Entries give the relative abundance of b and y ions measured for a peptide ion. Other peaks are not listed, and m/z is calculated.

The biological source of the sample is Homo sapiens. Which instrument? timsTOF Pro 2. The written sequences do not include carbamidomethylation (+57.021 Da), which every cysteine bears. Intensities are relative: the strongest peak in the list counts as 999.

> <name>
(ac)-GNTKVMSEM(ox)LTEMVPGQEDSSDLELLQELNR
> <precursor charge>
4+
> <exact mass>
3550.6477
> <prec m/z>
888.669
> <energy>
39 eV
mass	relative abundance	assignment
690.313	999	b12^2
1021.505	433	y18^2
1149.528	258	b10
1151.547	258	y20^2
1155.500	525	b21^2
1202.071	525	y21^2
$$$$

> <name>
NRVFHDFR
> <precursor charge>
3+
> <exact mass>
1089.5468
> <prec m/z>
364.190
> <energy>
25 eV
mass	relative abundance	assignment
271.151	375	b2
322.187	968	y2
370.220	531	b3
437.214	999	y3
517.288	593	b4
721.342	187	y5
769.374	453	b6
$$$$

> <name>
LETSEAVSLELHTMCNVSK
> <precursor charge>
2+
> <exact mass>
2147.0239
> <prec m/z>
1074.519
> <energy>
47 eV
mass	relative abundance	assignment
344.182	999	b3
431.214	512	b4
607.287	244	y5
631.293	317	b6
1059.520	536	b10
1089.518	707	y9
1218.561	244	y10
1331.645	975	y11
1418.677	682	y12
1517.745	853	y13
1588.782	877	y14
$$$$

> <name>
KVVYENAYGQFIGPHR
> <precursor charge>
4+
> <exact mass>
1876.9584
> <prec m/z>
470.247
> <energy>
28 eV
mass	relative abundance	assignment
409.231	849	y3
456.246	999	y8^2
466.252	416	y4
579.336	366	y5
726.405	166	y6
911.485	633	y8
$$$$

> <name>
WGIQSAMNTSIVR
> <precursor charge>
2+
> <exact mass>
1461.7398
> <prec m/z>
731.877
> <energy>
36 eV
mass	relative abundance	assignment
244.108	237	b2
357.192	545	b3
387.271	191	y3
474.303	79	y4
485.251	158	b4
572.283	164	b5
575.351	158	y5
643.320	184	b6
689.394	638	y6
820.435	460	y7
891.472	434	y8
978.504	999	y9
1106.562	72	y10
1219.646	66	y11
1276.668	210	y12
$$$$

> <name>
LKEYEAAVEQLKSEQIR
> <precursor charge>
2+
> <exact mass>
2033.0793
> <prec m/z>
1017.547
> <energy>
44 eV
mass	relative abundance	assignment
371.229	692	b3
416.262	707	y3
632.336	661	y5
734.372	154	b6
805.409	338	b7
873.515	907	y7
904.477	999	b8
1033.520	154	b9
1130.616	522	y9
1161.579	692	b10
1229.685	215	y10
1300.722	400	y11
1371.759	154	y12
1402.758	323	b12
1500.802	338	y13
1618.832	430	b14
$$$$

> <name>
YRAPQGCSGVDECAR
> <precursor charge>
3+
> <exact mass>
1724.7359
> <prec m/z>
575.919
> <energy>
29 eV
mass	relative abundance	assignment
320.172	423	b2
337.174	558	b6^2
391.209	423	b3
406.187	450	y3
417.190	828	b7^2
488.262	648	b4
535.229	567	y4
616.320	297	b5
650.256	999	y5
673.342	432	b6
749.325	783	y6
806.346	657	y7
833.372	90	b7
893.378	108	y8
977.426	432	b9
1110.430	180	y10
$$$$

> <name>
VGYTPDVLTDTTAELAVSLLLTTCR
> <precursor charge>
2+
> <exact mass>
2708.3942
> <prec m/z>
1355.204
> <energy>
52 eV
mass	relative abundance	assignment
633.288	217	b6
650.329	565	y5
963.529	478	y8
1062.598	543	y9
1133.635	217	y10
1463.690	999	b14
$$$$

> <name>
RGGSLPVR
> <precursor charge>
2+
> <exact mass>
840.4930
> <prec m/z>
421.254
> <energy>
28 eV
mass	relative abundance	assignment
358.183	788	b4
371.240	816	y3
471.267	788	b5
484.324	633	y4
568.320	324	b6
628.378	563	y6
667.389	577	b7
685.399	999	y7
$$$$

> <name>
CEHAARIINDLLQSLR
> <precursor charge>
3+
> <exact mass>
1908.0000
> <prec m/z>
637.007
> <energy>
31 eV
mass	relative abundance	assignment
288.203	999	y2
375.235	789	y3
503.294	747	y4
590.780	252	b10^2
616.378	463	y5
647.322	589	b11^2
729.462	368	y6
1180.553	126	b10
1293.637	105	b11
$$$$